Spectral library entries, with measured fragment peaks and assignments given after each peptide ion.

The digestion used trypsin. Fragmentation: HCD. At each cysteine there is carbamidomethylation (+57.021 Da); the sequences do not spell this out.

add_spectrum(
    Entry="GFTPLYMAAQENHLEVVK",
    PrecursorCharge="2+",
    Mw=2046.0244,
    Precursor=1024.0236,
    peaks={1741.905: (54, "y15"), 1532.761: (49, "y13 13C"), 1531.767: (46, "y13"), 1368.693: (100, "y12"), 1237.657: (100, "y11"), 1166.612: (72, "y10"), 992.475: 24, 967.536: (21, "y8"), 921.441: 19, 871.453: (70, "y15++"), 868.749: 20, 863.429: 23, 766.388: (25, "y13++"), 498.278: (18, "b5-H2O"), 474.293: (20, "y4"), 456.285: (16, "y4-H2O"), 424.189: 19, 395.679: 15, 385.186: (18, "b4-H2O"), 374.210: (56, "PLY internal"), 306.146: (37, "b3"), 246.183: (25, "y2"), 218.754: 17, 211.144: (53, "PL internal"), 205.098: (39, "b2"), 183.149: (53, "PL-CO internal"), 177.103: (33, "a2")}
)
Conf.: 99%